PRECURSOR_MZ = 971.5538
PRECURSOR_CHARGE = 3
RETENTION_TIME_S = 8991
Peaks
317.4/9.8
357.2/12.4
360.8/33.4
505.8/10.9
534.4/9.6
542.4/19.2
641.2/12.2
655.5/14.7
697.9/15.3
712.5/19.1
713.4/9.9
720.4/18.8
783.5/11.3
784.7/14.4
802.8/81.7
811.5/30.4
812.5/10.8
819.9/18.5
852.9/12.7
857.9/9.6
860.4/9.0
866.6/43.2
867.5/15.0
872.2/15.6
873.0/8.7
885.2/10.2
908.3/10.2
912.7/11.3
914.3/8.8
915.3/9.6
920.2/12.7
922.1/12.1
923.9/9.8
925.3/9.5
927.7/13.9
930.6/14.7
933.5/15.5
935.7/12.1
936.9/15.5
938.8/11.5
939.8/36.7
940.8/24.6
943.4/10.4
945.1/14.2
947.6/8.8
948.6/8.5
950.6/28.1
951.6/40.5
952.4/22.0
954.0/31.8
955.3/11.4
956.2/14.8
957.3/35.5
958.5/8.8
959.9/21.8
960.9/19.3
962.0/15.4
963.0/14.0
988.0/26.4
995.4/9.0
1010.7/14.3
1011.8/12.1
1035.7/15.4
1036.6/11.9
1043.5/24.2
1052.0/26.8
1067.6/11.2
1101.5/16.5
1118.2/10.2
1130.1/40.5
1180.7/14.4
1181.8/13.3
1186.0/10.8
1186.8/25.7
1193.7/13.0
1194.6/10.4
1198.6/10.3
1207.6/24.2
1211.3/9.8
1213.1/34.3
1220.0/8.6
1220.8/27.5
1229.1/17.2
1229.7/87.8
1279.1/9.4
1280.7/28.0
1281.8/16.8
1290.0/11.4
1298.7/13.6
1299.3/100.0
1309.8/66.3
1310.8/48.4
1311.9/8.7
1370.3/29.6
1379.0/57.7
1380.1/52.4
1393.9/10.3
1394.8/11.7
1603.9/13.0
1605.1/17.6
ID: [+229.1629]-SPQLGVQAGLEPILSSATVDSTK[+229.1629]R, probability 0.99
PTMs: a TMT 6/10/11-plex tag on the N-terminus and a TMT 6/10/11-plex tag on K23
Molecular formula: C121[13C]8H220N32[15N]2O41
Precursor mass error: +0.4 ppm
Explained intensity: 31%
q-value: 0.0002
Protein: Ankyrin repeat and LEM domain-containing protein 2 (Ankle2, Q6P1H6)
Location: 820-843
Observed mass: 2911.640 Da
Residues the ladder does not order: P2-Q3, Q7-A8, P12-I13, S16-A17, T18-D20, S21-R24
Annotation:
m/z 802.8: y13++
m/z 1309.8: b11
m/z 1310.8: b11 iso1
m/z 939.8: b17++ or b7
m/z 360.8: y4++
m/z 811.5: b6
m/z 1280.7: y10
m/z 1052.0: y18++
m/z 542.4: b3
m/z 712.5: b5
m/z 720.4: y4
m/z 1281.8: y10 iso1
m/z 1101.5: y19++
m/z 1035.7: y7
m/z 655.5: b4
m/z 1180.7: b10
m/z 1010.7: b8
m/z 1298.7: y23++
m/z 1181.8: b10 iso1
m/z 1603.9: y13
m/z 1193.7: y9
m/z 1036.6: y7 iso1
m/z 1067.6: b9
m/z 812.5: b6 iso1
m/z 1194.6: y9 iso1
m/z 1393.9: y11
m/z 713.4: b5 iso1
m/z 317.4: b1 or y3++
m/z 923.9: y15++

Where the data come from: Sample from Mus musculus. Sample conditions: strain: NIH3T3; material: cell lysate; extract: biotinylated 20(S)-hydroxycholesterol probe pulldown; method: TMT6plex labelling, real-time search. Protease for the digest: trypsin. Spectra were acquired by CID fragmentation. Expect fragment mass errors of up to 0.5 m/z.